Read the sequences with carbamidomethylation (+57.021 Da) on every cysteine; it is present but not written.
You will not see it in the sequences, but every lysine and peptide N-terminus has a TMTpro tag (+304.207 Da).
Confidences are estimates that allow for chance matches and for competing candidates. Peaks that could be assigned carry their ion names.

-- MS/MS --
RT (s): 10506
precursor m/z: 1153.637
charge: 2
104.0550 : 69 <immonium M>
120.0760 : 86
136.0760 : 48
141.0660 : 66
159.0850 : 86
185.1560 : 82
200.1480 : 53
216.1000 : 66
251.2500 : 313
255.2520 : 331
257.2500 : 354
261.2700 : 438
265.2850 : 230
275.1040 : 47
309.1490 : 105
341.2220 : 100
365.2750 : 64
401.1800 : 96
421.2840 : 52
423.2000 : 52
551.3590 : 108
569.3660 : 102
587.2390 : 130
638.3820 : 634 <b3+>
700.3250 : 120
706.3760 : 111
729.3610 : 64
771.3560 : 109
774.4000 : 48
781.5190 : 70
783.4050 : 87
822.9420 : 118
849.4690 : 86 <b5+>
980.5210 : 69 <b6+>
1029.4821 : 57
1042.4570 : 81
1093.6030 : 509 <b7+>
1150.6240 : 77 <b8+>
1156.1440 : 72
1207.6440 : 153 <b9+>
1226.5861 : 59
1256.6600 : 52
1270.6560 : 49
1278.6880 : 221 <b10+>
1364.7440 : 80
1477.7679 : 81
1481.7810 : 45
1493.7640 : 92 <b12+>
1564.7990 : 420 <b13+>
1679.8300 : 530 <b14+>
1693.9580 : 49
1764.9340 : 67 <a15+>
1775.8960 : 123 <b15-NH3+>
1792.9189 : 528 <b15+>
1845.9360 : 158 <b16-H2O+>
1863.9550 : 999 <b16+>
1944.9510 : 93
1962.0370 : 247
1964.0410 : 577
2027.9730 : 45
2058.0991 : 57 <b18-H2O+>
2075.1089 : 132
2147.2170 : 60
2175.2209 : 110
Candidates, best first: {"SFVPNMIGGASQADLAVLVI": 0.99}
Modifications: only the fixed ones; Formula: C98[13C]7H173N23[15N]2O30S; Monoisotopic mass: 2305.2676 Da; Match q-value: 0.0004; Order not shown by the fragments: S1-V3, P4-N5, S11-Q12, V17-I20

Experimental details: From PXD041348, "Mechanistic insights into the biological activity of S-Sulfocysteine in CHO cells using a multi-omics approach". This sample is of Cricetulus griseus origin. Recorded for this sample: run type: fraction series; strain: CHO-K1 GS; material: cells; extract: tryptic peptides, high pH reversed-phase fraction; fraction: fraction 4. enzyme=trypsin. Instrument | timsTOF Pro.